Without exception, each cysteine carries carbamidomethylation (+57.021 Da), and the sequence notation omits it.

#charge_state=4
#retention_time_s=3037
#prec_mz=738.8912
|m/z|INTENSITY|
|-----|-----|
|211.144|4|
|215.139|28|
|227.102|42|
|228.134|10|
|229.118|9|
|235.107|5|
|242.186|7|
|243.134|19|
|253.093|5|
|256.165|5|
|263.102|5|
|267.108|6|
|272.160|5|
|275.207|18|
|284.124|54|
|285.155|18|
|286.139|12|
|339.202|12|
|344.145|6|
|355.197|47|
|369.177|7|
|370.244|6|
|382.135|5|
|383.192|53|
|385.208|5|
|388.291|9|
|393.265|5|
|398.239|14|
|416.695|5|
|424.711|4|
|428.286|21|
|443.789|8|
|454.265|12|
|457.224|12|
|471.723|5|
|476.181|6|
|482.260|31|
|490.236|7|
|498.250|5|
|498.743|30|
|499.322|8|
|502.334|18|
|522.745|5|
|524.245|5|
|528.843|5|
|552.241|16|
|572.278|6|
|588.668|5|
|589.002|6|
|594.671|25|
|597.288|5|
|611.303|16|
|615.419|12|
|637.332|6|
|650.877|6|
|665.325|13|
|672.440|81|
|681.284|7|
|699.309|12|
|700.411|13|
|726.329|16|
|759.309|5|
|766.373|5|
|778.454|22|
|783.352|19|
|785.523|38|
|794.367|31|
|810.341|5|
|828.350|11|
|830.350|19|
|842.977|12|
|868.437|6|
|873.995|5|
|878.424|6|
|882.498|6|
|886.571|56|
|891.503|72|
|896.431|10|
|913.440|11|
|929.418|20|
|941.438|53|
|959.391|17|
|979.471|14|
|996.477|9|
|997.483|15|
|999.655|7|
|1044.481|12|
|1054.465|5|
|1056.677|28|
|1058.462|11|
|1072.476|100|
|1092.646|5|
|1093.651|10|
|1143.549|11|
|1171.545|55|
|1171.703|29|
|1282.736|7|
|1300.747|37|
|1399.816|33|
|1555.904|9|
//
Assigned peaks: 275.207 = y2 | 388.291 = y3 | 502.334 = y4 | 615.419 = y5 | 672.440 = y6 | 785.523 = y7 | 393.265 = y7²⁺ | 886.571 = y8 | 443.789 = y8²⁺ | 999.655 = y9 | 1056.677 = y10 | 528.843 = y10²⁺ | 1171.703 = y11 | 1300.747 = y12 | 650.877 = y12²⁺ | 1399.816 = y13 | 700.411 = y13²⁺ | 1555.904 = y15 | 778.454 = y15²⁺ | 842.977 = y16²⁺ | 891.503 = y17²⁺ | 594.671 = y17³⁺ | 243.134 = b2 | 665.325 = b6 | 794.367 = b7 | 941.438 = b8 | 1072.476 = b9 | 1171.545 = b10 | 1282.736 = y12-H2O | 882.498 = y17-H2O²⁺ | 1054.465 = b9-H2O | 215.139 = a2 | 272.160 = a3 | 637.332 = a6 | 766.373 = a7 | 913.440 = a8 | 1044.481 = a9 | 1143.549 = a10 | 227.102 = int(PE) | 228.134 = int(LN) | 229.118 = int(LD) | 242.186 = int(LK) | 253.093 = int(DH) | 256.165 = int(GVV) | 267.108 = int(HE) | 284.124 = int(PEG) | 285.155 = int(GLN) | 286.139 = int(GLD) | 344.145 = int(VED) | 382.135 = int(DHE) | 383.192 = int(VPEG) | 385.208 = int(EGVV) | 398.239 = int(IGLN) | 482.260 = int(PEGVV) | 611.303 = int(PEGVVE)
Proposed peptide: LEGLDHEFMVPEGVVEDGLTIGLNLKK
Estimated probability: 99%
Other possibilities: none in contention
Bond coverage: 20 of 26 | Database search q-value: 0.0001 | Organism: Coprothermobacter proteolyticus | Precursor neutral mass: 2951.536 Da

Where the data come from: Conditions of this sample: organism: SEM1b microbial consortium (Ruminiclostridium thermocellum, Coprothermobacter proteolyticus, Methanothermobacter thermautotrophicus and others); material: cells from culture; medium: spruce cellulose medium; time: 13 h. The proteins underwent trypsin digestion. Tandem mass spectra were obtained on Q Exactive by means of HCD fragmentation.